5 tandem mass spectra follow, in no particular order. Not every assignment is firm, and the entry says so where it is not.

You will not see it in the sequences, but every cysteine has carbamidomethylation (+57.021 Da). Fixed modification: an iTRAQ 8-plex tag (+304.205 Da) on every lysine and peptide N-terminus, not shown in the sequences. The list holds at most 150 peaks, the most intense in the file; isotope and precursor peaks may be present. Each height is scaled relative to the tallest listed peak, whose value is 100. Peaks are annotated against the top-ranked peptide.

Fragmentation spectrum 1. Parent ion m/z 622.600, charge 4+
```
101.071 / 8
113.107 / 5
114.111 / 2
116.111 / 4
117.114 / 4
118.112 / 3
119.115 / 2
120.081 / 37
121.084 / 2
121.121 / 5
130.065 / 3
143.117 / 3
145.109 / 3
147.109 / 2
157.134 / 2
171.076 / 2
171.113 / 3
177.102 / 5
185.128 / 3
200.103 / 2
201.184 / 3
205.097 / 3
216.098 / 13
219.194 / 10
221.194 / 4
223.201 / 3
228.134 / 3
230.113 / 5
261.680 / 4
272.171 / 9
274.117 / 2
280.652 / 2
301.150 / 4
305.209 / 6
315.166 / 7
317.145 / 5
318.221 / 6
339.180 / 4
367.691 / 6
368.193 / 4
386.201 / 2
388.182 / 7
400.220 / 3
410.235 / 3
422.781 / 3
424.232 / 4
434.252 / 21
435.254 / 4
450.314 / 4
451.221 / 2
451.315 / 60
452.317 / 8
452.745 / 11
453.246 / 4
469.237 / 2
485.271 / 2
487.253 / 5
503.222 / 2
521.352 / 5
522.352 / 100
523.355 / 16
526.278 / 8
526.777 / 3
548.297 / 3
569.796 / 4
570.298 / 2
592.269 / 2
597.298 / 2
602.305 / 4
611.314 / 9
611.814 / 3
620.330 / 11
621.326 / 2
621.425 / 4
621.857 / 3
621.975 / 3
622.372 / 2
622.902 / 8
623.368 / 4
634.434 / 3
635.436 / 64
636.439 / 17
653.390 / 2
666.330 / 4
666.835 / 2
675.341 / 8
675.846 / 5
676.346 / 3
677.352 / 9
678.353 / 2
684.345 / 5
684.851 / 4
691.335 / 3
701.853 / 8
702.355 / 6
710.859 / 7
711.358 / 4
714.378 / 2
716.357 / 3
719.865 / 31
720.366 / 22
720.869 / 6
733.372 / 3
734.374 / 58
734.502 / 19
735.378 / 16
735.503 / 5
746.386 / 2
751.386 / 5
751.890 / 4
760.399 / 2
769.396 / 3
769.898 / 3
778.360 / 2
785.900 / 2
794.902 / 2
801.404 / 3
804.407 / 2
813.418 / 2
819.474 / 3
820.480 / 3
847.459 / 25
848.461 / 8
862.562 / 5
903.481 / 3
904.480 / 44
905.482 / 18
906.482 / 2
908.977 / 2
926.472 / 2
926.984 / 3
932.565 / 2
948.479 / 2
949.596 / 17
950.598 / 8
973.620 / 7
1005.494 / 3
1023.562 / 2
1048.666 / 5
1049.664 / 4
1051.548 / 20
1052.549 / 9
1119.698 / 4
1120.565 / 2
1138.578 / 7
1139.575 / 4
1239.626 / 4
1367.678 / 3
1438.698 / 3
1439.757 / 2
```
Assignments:
101.071,imm(Q)
113.107,reporter ion
114.111,reporter ion
116.111,reporter ion
117.114,reporter ion
118.112,reporter ion
119.115,reporter ion
121.121,reporter ion
143.117,int(GL-CO)
157.134,int(LA-CO)
171.113,int(GL)
177.102,int(GF-CO)
185.128,int(LA)
200.103,int(QA)
205.097,int(GF)
216.098,int(SQ)
228.134,int(QV)
230.113,int(TQ)
261.680,y2^2+
301.150,int(TQA)
305.209,intact tag
315.166,int(VSQ)
317.145,int(STQ)
318.221,y3^2+
386.201,int(QAVS)
388.182,int(STQA)
400.220,int(TQAV)
434.252,b1
435.254,b1 isotope
451.315,y1
452.317,y1 isotope
522.352,y2
523.355,y2 isotope
620.330,b2
635.436,y3
636.439,y3 isotope
677.352,b3
678.353,b3 isotope
716.357,b4-H2O
734.374,b4
734.502,y4
735.378,b4 isotope
735.503,y4 isotope
847.459,b5
848.461,b5 isotope
862.562,y5
904.480,b6
905.482,b6 isotope
906.482,b6 2nd isotope
932.565,y6-NH3
949.596,y6
950.598,y6 isotope
1048.666,y7
1049.664,y7 isotope
1051.548,b7
1052.549,b7 isotope
1119.698,y8
1120.565,b8-H2O
1138.578,b8
1139.575,b8 isotope
1239.626,b9
1367.678,b10
Sequence: EWGGLGFSTQAVSQVLAK picked at isotope +1 - 99%
Bonds covered: 17 of 17
From protein: Acyl-CoA dehydrogenase/oxidase N-terminal domain-containing protein (PTTT1_LOCUS48436, A0A8J9SFM7)

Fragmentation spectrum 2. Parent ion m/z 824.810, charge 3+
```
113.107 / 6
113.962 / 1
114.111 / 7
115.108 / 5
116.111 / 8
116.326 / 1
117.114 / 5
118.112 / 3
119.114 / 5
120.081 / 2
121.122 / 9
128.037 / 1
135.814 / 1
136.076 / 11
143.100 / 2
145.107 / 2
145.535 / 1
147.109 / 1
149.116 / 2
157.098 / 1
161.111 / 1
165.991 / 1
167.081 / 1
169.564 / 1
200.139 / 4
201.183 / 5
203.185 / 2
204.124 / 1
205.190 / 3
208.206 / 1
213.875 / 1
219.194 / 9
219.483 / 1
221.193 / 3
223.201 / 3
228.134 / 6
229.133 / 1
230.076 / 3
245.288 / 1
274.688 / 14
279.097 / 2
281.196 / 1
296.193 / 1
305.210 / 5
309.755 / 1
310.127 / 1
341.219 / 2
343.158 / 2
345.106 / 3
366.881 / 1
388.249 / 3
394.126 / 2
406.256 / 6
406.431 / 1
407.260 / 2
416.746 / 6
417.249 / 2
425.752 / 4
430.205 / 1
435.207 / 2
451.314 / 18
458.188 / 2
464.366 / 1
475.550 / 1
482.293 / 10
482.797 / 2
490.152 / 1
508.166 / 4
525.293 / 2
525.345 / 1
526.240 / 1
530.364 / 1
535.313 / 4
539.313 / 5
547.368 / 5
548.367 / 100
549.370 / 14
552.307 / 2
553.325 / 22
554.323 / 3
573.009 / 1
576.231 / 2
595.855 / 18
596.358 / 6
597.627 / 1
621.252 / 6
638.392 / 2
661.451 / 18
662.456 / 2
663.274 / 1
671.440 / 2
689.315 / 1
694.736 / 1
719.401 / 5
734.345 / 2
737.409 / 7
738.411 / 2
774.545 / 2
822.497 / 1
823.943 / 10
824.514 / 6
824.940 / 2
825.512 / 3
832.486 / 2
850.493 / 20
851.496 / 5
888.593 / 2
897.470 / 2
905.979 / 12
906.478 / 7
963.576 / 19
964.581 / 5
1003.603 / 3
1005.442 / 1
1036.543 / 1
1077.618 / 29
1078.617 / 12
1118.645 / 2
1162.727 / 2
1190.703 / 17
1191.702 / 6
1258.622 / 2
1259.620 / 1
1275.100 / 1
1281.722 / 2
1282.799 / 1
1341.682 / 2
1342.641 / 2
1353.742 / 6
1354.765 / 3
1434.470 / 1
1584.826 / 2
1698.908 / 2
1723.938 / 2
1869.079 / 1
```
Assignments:
113.107,reporter ion
114.111,reporter ion
115.108,reporter ion
116.111,reporter ion
117.114,reporter ion
118.112,reporter ion
119.114,reporter ion
121.122,reporter ion
136.076,imm(Y)
200.139,int(LN-CO)
228.134,int(LN)
230.076,int(DN)
274.688,y2^2+
279.097,int(YD)
305.210,intact tag
341.219,int(LLN)
343.158,int(DNL)
406.256,b1
407.260,b1 isotope
451.314,y1
458.188,int(DDNL)
508.166,int(YDDN)
535.313,b2-H2O
548.367,y2
549.370,y2 isotope
553.325,b2
554.323,b2 isotope
661.451,y3
662.456,y3 isotope
719.401,b4-H2O
737.409,b4
738.411,b4 isotope
822.497,a5
832.486,b5-H2O
850.493,b5
851.496,b5 isotope
963.576,b6
964.581,b6 isotope
1003.603,y6
1077.618,b7
1078.617,b7 isotope
1190.703,b8
1191.702,b8 isotope
Sequence: TFPSLLNLYDDNLLPK picked at isotope +1 - 99%
Bonds covered: 11 of 15
From protein: glucose-6-phosphate dehydrogenase (NADP(+)) (PTTT1_LOCUS6540, A0A8J9SF51)

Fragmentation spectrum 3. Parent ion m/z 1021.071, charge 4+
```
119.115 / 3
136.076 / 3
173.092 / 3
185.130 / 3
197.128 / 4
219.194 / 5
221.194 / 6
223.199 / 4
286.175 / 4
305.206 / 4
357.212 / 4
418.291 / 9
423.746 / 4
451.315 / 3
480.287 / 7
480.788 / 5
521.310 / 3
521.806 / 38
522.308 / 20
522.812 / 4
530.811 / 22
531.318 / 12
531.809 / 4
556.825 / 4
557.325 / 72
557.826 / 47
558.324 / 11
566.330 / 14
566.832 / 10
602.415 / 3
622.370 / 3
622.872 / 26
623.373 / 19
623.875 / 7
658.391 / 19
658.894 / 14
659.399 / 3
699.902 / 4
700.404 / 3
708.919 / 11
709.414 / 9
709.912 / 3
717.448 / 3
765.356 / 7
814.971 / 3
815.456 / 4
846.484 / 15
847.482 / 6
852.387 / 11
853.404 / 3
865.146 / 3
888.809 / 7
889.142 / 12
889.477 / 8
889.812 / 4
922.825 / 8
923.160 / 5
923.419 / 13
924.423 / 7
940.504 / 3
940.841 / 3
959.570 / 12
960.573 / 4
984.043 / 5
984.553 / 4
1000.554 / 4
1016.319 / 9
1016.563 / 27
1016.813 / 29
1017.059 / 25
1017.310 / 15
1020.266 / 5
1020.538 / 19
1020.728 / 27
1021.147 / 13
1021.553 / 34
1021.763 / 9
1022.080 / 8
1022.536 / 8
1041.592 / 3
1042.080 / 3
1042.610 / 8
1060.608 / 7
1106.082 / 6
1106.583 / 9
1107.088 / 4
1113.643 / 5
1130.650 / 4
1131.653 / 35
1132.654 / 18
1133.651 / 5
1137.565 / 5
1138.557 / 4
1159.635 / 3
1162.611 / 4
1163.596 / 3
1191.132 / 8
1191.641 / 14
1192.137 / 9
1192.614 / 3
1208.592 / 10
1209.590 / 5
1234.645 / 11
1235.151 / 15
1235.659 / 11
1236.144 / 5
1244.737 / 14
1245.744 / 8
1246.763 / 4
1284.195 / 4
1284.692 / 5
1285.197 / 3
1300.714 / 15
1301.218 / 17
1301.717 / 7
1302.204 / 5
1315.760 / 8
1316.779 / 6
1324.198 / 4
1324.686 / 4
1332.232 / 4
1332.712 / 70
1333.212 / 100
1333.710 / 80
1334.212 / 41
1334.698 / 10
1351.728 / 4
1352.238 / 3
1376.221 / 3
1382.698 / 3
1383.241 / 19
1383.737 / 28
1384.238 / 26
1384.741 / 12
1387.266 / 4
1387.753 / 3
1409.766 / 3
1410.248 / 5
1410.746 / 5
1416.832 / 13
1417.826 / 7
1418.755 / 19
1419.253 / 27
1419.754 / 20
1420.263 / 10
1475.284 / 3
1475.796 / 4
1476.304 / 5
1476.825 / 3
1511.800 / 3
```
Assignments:
119.115,reporter ion
173.092,int(TA)
185.130,int(IA)
197.128,int(PV)
286.175,int(ITA)
357.212,int(TAIA)
418.291,b1
602.415,b3
717.448,b4
765.356,y7
846.484,b5
847.482,b5 isotope
852.387,y8
888.809,y23^3+
889.142,y23^3+ isotope
889.477,y23^3+ 2nd isotope
889.812,y23^3+ 3rd isotope
923.419,y9
924.423,y9 isotope
959.570,b6
960.573,b6 isotope
984.043,y16^2+
984.553,y16^2+ isotope
1016.319,parent-H2O^4+
1016.563,parent-NH3^4+
1016.813,parent-NH3^4+ isotope
1017.059,parent-NH3^4+ 2nd isotope
1017.310,parent-NH3^4+ 3rd isotope
1042.610,b7-H2O
1060.608,b7
1106.082,y18^2+
1106.583,y18^2+ isotope
1107.088,y18^2+ 2nd isotope
1113.643,b8-H2O
1131.653,b8
1132.654,b8 isotope
1133.651,b8 2nd isotope
1137.565,y11
1162.611,y19^2+
1191.132,y20^2+
1191.641,y20^2+ isotope
1192.137,y20^2+ 2nd isotope
1208.592,y12
1209.590,y12 isotope
1234.645,y21^2+
1235.151,y21^2+ isotope
1235.659,y21^2+ 2nd isotope
1244.737,b9
1245.744,b9 isotope
1284.195,y22^2+
1284.692,y22^2+ isotope
1285.197,y22^2+ 2nd isotope
1300.714,y23-CH4SO^2+
1301.218,y23-CH4SO^2+ isotope
1301.717,y23-CH4SO^2+ 2nd isotope
1315.760,b10
1324.198,y23-NH3^2+
1332.712,y23^2+
1333.212,y23^2+ isotope
1333.710,y23^2+ 2nd isotope
1334.212,y23^2+ 3rd isotope
1383.241,y24^2+
1383.737,y24^2+ isotope
1384.238,y24^2+ 2nd isotope
1384.741,y24^2+ 3rd isotope
1409.766,y25-H2O^2+
1410.248,y25-NH3^2+
1410.746,y25-NH3^2+ isotope
1416.832,b11
1417.826,b11 isotope
1418.755,y25^2+
1419.253,y25^2+ isotope
1419.754,y25^2+ 2nd isotope
1420.263,y25^2+ 3rd isotope
1475.284,y26^2+
1475.796,y26^2+ isotope
1476.304,y26^2+ 2nd isotope
Sequence: IIADEITAIATPVSGIEDLKNVATIASGSIEM(+15.99)GR picked at isotope +1 - 99%
Bonds covered: 21 of 33
From protein: Nuclear-encoded-like protein of chloroplast gro (CPN60_2, B7FRS0)

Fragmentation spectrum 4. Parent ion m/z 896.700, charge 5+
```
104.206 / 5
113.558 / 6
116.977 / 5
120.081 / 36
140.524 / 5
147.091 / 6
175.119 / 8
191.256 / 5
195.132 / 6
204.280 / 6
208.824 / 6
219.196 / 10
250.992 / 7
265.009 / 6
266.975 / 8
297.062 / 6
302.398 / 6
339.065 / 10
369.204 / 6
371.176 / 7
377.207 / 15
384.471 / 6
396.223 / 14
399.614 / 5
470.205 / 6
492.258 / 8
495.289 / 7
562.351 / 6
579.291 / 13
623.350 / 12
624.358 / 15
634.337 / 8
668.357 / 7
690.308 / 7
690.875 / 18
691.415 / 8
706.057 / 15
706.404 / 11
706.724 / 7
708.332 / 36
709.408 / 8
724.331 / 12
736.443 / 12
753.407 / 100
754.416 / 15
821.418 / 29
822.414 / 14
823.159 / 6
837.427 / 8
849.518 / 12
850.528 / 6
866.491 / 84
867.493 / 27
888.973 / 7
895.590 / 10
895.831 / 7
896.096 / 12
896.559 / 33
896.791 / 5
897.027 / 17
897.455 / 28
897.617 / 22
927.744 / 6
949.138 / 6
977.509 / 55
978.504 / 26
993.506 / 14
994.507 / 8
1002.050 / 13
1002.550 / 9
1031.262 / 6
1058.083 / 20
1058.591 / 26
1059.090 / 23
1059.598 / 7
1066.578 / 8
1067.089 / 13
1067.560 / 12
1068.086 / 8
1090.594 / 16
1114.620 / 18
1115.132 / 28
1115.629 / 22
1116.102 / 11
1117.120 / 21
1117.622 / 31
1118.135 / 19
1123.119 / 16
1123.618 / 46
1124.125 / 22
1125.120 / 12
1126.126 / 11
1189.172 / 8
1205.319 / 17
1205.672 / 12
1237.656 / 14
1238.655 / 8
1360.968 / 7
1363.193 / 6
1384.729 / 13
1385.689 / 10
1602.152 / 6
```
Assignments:
175.119,y1
396.223,int(PAGGL)
492.258,y4
495.289,int(PAGGLV)
562.351,int(KE)
579.291,y5
624.358,b3
708.332,y6
753.407,b4
754.416,b4 isotope
821.418,y7
822.414,y7 isotope
866.491,b5
867.493,b5 isotope
977.509,y9
978.504,y9 isotope
1058.083,b14-H2O^2+
1058.591,b14-H2O^2+ isotope
1059.090,b14-H2O^2+ 2nd isotope
1059.598,b14-H2O^2+ 3rd isotope
1067.089,b14^2+
1090.594,y10
1114.620,b15-H2O^2+
1117.120,y21^2+
1117.622,y21^2+ isotope
1123.618,b15^2+
1124.125,b15^2+ isotope
1237.656,y11
1238.655,y11 isotope
1384.729,y12
Sequence: TFAEIPN(+0.98)GFAAFKEIPAGGLVQLLFFIGVLESSVMR picked at isotope +1 - 45%; TFAEIPNGFAAFKEIPAGGLVQLLFFIGVLESSVMR picked at isotope +2 - 40%
The 1 Da shift has two readings: isotope or deamidation.

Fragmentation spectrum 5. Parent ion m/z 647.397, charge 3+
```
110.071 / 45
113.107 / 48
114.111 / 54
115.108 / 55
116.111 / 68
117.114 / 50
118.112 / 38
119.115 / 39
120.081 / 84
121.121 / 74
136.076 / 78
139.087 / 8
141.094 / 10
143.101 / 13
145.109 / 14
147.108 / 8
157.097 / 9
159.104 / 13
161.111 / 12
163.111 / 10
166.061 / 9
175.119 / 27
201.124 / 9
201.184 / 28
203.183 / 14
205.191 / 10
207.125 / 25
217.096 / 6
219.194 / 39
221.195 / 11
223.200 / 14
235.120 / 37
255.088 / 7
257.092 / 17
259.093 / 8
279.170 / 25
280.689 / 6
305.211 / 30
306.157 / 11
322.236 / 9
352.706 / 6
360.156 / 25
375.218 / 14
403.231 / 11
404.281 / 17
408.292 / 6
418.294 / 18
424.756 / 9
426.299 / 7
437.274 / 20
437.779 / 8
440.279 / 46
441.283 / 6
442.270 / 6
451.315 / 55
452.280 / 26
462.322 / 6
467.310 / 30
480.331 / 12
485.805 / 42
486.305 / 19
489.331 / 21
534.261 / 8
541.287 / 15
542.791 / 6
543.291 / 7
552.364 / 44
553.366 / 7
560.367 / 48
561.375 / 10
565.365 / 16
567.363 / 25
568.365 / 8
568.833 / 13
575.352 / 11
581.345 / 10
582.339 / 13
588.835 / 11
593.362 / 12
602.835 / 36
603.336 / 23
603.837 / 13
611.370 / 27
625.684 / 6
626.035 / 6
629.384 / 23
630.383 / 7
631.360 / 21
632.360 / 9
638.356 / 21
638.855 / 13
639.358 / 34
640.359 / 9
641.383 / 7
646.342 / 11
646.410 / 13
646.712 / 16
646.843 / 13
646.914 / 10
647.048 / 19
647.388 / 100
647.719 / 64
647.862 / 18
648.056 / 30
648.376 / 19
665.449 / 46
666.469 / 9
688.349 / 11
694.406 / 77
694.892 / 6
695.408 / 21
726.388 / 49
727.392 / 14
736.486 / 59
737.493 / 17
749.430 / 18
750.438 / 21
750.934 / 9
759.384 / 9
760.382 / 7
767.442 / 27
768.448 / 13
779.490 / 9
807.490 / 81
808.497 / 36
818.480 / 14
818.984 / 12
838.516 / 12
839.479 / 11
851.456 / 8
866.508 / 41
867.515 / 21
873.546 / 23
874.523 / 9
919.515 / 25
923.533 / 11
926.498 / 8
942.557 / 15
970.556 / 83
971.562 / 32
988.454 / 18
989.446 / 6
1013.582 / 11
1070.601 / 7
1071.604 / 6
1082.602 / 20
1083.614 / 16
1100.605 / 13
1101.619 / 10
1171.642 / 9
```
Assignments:
110.071,imm(H)
113.107,reporter ion
114.111,reporter ion
115.108,reporter ion
116.111,reporter ion
117.114,reporter ion
118.112,reporter ion
119.115,reporter ion
121.121,reporter ion
136.076,imm(Y)
305.211,intact tag
306.157,int(PHA)
437.274,y5^2+
437.779,y5^2+ isotope
451.315,y1
452.280,b1
485.805,y6^2+
486.305,y6^2+ isotope
552.364,y2
553.366,y2 isotope
565.365,b2
602.835,b7^2+
603.336,b7^2+ isotope
603.837,b7^2+ 2nd isotope
638.356,b8^2+
638.855,b8^2+ isotope
641.383,parent-H2O^3+
647.388,parent^3+
647.719,parent^3+ isotope
648.056,parent^3+ 2nd isotope
665.449,y3
694.406,b3
694.892,b9^2+
695.408,b3 isotope
736.486,y4
737.493,y4 isotope
779.490,a4
807.490,b4
808.497,b4 isotope
873.546,y5
942.557,a5
970.556,b5
971.562,b5 isotope
Sequence: FLQ(+0.98)LYPHALTK - 90%
Bonds covered: 10 of 10
From protein: AP-2 complex subunit alpha (AP1alpha, B7FY75)

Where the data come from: The sample comes from Phaeodactylum tricornutum. The proteins were cleaved with trypsin. Tandem mass spectra were obtained on LTQ Orbitrap Velos.